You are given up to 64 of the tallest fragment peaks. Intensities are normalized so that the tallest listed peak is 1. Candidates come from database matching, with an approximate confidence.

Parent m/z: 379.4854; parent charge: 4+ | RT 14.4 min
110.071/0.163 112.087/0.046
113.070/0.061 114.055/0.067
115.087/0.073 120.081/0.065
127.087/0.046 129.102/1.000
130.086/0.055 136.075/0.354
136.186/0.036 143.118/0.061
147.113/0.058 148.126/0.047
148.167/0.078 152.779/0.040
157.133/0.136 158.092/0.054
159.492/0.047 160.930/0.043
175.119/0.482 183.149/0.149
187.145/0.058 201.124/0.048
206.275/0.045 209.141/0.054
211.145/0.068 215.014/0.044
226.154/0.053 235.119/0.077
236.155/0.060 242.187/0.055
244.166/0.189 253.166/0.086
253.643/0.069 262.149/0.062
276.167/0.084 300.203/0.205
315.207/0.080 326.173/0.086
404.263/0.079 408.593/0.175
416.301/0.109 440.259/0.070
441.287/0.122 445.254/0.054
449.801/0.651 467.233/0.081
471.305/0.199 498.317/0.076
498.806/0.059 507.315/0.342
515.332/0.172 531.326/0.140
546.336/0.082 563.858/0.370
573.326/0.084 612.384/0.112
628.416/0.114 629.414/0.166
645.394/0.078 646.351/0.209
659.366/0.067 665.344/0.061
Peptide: YKPLDLRPKKTR
Assignment confidence: 0.99
Error: +2.1 ppm
Taxon: Homo sapiens
Measured neutral mass: 1513.912 Da
Residues whose order the peaks leave open: Y1-K2, L6-R7, P8-K9
Annotation: 112.087 imm(R-NH3), 136.075 imm(Y), 158.092 y1-NH3, 175.119 y1, 183.149 internal-PL-CO, 211.145 internal-PL, 226.154 internal-KP, 276.167 y2, 300.203 y7 3+, 315.207 y5 2+, 326.173 internal-PLD, 404.263 y3, 408.593 y10 3+, 441.287 y7-NH3 2+, 449.801 y7 2+, 498.806 y8-NH3 2+, 507.315 y8 2+, 515.332 y4-NH3, 563.858 y9 2+, 612.384 y10 2+, 629.414 y5

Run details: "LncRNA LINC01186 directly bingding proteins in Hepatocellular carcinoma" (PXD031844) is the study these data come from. Species: Homo sapiens. Experimental condition: strain: HepG2; material: cell lysate; extract: RNA pulldown, in-gel tryptic digest. The protease used was trypsin. Data were collected with HCD fragmentation on Orbitrap Fusion.